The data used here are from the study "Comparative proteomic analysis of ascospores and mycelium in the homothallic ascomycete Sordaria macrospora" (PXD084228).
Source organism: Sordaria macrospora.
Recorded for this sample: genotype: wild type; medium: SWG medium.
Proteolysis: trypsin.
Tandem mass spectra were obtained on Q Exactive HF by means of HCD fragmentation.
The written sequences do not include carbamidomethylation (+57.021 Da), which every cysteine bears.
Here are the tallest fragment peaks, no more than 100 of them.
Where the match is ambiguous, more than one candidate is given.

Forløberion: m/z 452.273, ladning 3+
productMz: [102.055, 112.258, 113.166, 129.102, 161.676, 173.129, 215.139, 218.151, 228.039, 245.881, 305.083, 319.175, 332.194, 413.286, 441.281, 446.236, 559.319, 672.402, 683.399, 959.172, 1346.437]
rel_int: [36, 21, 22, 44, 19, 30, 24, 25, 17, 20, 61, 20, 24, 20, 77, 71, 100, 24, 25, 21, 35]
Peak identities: 102.055 imm(E) | 129.102 y(1)-18 | 218.151 y(2) | 332.194 y(3) | 413.286 a(5) | 441.281 b(5) | 446.236 y(4) | 559.319 y(5) | 672.402 y(6) | 683.399 b(7)
Best match: KAALGLELINNAK (99%)
PTMs: none; Calculated monoisotopic mass: 1353.7980 Da; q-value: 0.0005; Protein match: Uncharacterized protein (SMACR_03336, A0A8S8ZG01); Measured neutral mass: 1353.797 Da